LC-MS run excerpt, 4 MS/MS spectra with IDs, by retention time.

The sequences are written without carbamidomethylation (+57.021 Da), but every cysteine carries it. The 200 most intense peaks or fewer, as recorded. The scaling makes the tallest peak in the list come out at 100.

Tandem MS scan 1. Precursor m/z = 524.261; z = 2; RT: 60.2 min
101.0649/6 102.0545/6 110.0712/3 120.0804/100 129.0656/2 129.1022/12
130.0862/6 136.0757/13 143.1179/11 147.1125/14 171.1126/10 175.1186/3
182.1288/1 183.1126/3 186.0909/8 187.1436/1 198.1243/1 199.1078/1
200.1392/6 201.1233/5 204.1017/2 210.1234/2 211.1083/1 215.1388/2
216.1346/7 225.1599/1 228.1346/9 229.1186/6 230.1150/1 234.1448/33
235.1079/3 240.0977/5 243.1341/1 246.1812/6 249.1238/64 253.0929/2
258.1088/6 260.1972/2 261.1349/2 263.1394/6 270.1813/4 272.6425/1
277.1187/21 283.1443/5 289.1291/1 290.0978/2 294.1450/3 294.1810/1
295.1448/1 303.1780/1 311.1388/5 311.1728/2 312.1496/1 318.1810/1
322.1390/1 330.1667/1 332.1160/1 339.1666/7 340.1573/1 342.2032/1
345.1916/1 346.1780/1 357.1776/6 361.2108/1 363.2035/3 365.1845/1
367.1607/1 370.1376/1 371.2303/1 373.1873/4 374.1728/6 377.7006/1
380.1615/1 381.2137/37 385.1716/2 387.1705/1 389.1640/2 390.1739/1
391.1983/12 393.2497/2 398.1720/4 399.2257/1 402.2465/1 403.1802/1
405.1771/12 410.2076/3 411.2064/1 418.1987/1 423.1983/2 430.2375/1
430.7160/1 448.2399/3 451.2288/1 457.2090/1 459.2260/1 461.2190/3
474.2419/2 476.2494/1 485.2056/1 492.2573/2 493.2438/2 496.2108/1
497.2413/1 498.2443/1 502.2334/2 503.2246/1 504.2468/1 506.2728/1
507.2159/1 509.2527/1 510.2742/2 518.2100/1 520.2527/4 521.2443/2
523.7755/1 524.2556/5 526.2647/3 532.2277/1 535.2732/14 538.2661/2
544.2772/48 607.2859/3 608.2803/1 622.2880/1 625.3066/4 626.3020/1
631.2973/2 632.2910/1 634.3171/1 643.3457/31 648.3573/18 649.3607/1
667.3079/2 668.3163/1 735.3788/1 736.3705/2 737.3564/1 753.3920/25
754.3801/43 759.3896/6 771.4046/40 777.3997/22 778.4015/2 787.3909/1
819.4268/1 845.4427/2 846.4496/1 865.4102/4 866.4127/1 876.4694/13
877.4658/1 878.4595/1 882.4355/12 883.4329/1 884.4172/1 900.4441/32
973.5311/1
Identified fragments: immonium E = 102.0545; immonium F = 120.0804; y(1)-H2O = 129.1022; y(1)-NH3 = 130.0862; immonium Y = 136.0757; y(1) = 147.1125; int. QV-CO = 200.1392; y(2)-H2O = 216.1346; int. QV = 228.1346; int. EQ-CO = 230.1150; y(2) = 234.1448; int. FS = 235.1079; int. EQ-H2O = 240.0977; a(2) = 249.1238; int. EQ = 258.1088; int. VY = 263.1394; y(4)++ = 272.6425; b(2) = 277.1187; int. YF-CO = 283.1443; int. YF = 311.1388; int. EQV-H2O = 339.1666; int. EQV = 357.1776; y(3)-H2O = 363.2035; int. YFS-H2O = 380.1615; y(3) = 381.2137; b(3)-H2O = 387.1705; int. QVY = 391.1983; int. YFS = 398.1720; b(3) = 405.1771; int. VYF = 410.2076; a(4) = 476.2494; int. VYFS = 497.2413; int. VYFS isotope = 498.2443; b(4) = 504.2468; y(4)-H2O = 526.2647; int. QVYF = 538.2661; y(4) = 544.2772; y(5) = 643.3457; b(5) = 667.3079; b(5) isotope = 668.3163; y(6)-H2O = 753.3920; y(6)-NH3 = 754.3801; y(6) = 771.4046; y(7)-H2O = 882.4355; y(7)-H2O isotope = 883.4329; y(7) = 900.4441
ID: FEQVYFSK 0.99
Matched intensity: 70%
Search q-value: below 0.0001
Another precursor seems to contribute: GLVEISSDVK/2 at m/z 523.79, with b(2) = 171.1126; y(2) = 246.1812; b(3) = 270.1813; y(3) = 361.2108; b(4) = 399.2257; y(4) = 448.2399; y(5) = 535.2732; y(6) = 648.3573; y(7) = 777.3997; y(8) = 876.4694

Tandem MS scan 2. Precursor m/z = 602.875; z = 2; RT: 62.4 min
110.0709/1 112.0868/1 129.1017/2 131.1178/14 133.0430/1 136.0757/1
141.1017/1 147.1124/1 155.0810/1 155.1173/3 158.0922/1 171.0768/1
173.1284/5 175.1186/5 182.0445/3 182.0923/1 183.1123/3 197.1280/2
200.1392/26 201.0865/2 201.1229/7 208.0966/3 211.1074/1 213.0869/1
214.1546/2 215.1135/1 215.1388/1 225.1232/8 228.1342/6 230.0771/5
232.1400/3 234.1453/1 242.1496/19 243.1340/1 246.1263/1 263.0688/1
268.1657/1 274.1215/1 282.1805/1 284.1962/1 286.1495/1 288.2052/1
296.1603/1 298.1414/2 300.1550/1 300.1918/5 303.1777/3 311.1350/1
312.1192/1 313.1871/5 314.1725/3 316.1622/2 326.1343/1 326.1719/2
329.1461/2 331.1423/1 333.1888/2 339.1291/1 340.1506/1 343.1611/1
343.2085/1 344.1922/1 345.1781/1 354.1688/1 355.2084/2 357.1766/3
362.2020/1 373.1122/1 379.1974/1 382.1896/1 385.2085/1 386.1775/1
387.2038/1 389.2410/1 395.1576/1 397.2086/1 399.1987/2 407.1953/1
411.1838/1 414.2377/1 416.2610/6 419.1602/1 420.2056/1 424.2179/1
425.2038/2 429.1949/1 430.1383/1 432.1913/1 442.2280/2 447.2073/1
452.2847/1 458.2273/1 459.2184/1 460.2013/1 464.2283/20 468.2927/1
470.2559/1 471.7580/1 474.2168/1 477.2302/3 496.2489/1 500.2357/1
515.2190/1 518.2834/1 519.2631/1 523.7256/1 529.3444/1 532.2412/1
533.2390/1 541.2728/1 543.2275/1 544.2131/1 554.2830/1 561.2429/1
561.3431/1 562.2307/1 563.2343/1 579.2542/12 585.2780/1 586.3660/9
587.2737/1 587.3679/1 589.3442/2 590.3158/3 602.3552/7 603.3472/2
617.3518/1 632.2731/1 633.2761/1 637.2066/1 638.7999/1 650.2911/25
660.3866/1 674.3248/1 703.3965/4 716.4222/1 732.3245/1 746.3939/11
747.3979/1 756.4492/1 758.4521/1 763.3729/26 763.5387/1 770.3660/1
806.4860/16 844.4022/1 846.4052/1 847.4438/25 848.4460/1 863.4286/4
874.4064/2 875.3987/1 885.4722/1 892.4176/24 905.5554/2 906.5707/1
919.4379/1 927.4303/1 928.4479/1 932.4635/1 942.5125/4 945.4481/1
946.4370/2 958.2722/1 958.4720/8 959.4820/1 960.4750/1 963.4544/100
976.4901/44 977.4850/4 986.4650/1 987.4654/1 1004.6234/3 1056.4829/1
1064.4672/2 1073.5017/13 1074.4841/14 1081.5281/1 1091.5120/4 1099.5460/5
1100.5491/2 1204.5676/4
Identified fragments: immonium H = 110.0709; y(1)-H2O = 129.1017; y(1) = 147.1124; a(2) = 173.1284; b(2)-H2O = 183.1123; y(2)-H2O = 200.1392; b(2) = 201.1229; b(3)-H2O = 282.1805; b(3) = 300.1918; y(3) = 355.2084; y(4) = 468.2927; y(7) = 806.4860; y(8) = 905.5554; y(9) = 1004.6234
ID: TVVVPQILHAK 0.90
Matched intensity: 11%
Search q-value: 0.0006
Source protein: MPN domain-containing protein (g.22232, A0A1B6G315)
Protein positions: 236-246
Another precursor seems to contribute: LQAELADMTGR/2 at m/z 602.80, with y(1) = 175.1186; y(2) = 232.1400; b(2) = 242.1496; b(3) = 313.1871; y(3) = 333.1888; b(4) = 442.2280; y(4) = 464.2283; y(5) = 579.2542; y(6) = 650.2911; y(7) = 763.3729; y(8) = 892.4176; y(9) = 963.4544; y(10) = 1091.5120

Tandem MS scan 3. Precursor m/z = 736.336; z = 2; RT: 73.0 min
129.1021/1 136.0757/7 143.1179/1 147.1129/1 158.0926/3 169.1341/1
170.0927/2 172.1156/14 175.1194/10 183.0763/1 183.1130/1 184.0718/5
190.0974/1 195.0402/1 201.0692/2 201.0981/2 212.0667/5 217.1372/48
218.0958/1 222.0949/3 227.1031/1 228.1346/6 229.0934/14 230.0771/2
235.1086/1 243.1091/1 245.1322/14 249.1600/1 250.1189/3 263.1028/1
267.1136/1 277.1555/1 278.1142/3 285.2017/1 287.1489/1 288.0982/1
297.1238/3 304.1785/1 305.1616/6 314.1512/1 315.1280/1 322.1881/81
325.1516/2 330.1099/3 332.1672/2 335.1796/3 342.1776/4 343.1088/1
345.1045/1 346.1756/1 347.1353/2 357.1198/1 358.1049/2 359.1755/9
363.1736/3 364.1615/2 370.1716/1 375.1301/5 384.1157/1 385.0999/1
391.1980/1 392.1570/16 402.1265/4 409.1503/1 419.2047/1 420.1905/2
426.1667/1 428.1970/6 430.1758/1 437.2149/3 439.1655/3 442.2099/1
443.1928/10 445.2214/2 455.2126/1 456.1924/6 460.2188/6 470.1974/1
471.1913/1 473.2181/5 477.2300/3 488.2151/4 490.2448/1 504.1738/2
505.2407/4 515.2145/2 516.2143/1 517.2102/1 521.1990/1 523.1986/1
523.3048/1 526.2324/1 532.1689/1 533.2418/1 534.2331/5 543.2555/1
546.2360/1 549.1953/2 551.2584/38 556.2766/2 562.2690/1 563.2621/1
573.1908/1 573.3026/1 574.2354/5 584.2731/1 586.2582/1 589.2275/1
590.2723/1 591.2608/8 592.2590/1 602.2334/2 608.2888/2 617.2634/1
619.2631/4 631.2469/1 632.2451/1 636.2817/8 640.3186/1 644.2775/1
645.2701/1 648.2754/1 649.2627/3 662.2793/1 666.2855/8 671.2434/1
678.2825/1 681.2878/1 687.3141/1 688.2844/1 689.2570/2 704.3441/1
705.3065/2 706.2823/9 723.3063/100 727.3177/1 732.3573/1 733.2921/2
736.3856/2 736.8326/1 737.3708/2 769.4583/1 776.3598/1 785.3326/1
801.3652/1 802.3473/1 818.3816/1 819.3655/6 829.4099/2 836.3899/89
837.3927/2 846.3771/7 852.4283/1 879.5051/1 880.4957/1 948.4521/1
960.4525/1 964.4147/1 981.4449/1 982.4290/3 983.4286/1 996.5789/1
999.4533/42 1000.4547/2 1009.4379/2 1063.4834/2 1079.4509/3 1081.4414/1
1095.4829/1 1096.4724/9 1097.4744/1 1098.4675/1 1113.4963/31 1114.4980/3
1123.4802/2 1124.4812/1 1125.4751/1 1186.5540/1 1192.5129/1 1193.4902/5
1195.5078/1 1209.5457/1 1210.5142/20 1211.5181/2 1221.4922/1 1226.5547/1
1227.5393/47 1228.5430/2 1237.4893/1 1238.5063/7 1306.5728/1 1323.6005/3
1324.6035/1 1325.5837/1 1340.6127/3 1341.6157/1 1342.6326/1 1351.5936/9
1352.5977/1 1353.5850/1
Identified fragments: immonium Y = 136.0757; y(1)-NH3 = 158.0926; y(1) = 175.1194; int. NN-CO = 201.0981; a(2) = 217.1372; int. LN = 228.1346; int. NN = 229.0934; int. DN = 230.0771; int. DF-CO = 235.1086; b(2) = 245.1322; int. YI-CO = 249.1600; int. NY-CO = 250.1189; int. DF = 263.1028; int. YI = 277.1555; int. NY = 278.1142; y(2)-H2O = 304.1785; y(2)-NH3 = 305.1616; y(2) = 322.1881; int. LNN = 342.1776; int. DND = 345.1045; b(3) = 359.1755; int. NYI = 391.1980; int. NNY = 392.1570; int. GDND = 402.1265; y(3)-H2O = 419.2047; y(3)-NH3 = 420.1905; y(3) = 437.2149; a(4) = 445.2214; b(4)-H2O = 455.2126; b(4)-NH3 = 456.1924; b(4) = 473.2181; int. LNNY = 505.2407; y(4)-H2O = 533.2418; y(4)-NH3 = 534.2331; y(4) = 551.2584; a(5) = 608.2888; b(5) = 636.2817; y(5)-H2O = 648.2754; y(5)-NH3 = 649.2627; y(5) = 666.2855; y(6)-NH3 = 706.2823; y(6) = 723.3063; y(7)-H2O = 818.3816; y(7)-NH3 = 819.3655; y(7) = 836.3899; y(7) isotope = 837.3927; y(8)-H2O = 981.4449; y(8)-NH3 = 982.4290; y(8)-NH3 isotope = 983.4286; y(8) = 999.4533; y(8) isotope = 1000.4547; y(9)-H2O = 1095.4829; y(9)-NH3 = 1096.4724; y(9)-NH3 isotope = 1097.4744; y(9) = 1113.4963; y(9) isotope = 1114.4980; y(10)-NH3 = 1210.5142; y(10)-NH3 isotope = 1211.5181; y(10) = 1227.5393; y(10) isotope = 1228.5430; y(11)-NH3 = 1323.6005; y(11)-NH3 isotope = 1324.6035; y(11) = 1340.6127; y(11) isotope = 1341.6157
ID: MLNNYIGDNDFR 0.99
Matched intensity: 74%
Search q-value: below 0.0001
Source protein: Aminopeptidase (g.39303, A0A1B6FHQ9)
Protein positions: 496-507

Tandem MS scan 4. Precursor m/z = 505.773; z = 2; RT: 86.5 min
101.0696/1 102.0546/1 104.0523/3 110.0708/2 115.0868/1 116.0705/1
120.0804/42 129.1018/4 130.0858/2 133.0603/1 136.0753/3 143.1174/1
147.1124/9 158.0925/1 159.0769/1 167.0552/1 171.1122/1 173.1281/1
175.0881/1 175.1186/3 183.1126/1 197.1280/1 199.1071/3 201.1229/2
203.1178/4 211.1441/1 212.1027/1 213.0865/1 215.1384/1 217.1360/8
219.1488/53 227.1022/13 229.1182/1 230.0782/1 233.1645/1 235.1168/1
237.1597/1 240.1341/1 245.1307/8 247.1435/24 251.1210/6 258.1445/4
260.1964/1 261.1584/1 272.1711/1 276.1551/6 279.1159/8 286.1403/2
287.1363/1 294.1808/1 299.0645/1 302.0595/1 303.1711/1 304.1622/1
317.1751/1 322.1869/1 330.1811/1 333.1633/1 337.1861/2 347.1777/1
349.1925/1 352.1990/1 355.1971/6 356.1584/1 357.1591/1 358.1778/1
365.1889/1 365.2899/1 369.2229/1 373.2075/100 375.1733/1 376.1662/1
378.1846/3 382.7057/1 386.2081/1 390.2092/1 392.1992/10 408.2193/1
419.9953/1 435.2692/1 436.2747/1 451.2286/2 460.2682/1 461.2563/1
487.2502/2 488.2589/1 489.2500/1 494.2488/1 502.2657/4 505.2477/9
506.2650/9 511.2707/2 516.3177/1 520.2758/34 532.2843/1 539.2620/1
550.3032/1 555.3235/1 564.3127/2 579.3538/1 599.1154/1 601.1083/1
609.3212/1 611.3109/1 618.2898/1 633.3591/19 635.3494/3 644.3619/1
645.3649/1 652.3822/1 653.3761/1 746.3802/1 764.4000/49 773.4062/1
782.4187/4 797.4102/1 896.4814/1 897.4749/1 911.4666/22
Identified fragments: immonium E = 102.0546; immonium M = 104.0523; immonium F = 120.0804; y(1)-H2O = 129.1018; y(1)-NH3 = 130.0858; y(1) = 147.1124; int. PE-CO = 199.1071; int. ML-CO = 217.1360; a(2) = 219.1488; int. PE = 227.1022; int. LF-CO = 233.1645; int. ML = 245.1307; b(2) = 247.1435; int. FM-CO = 251.1210; y(2)-H2O = 258.1445; int. LF = 261.1584; y(2) = 276.1551; int. FM = 279.1159; y(3)-H2O = 355.1971; y(3) = 373.2075; b(3) = 378.1846; y(6)++ = 382.7057; int. FML = 392.1992; int. MLFP = 489.2500; y(4)-H2O = 502.2657; y(4) = 520.2758; y(5) = 633.3591; y(6) = 764.4000; y(7) = 911.4666
ID: VFMLFPEK 0.99
Matched intensity: 82%
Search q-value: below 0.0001
Source protein: Amine oxidase domain-containing protein (g.38411, A0A1B6G6I5)
Protein positions: 312-319

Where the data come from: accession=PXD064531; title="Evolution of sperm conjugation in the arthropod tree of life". Sample conditions: organism: Cuerna striata; material: spermatostyles (pooled from several males); extract: SDS-PAGE gel slice, in-gel tryptic digest; fraction: gel slice 2. The enzyme used for digestion was trypsin. Analysis was carried out on Orbitrap Fusion Lumos.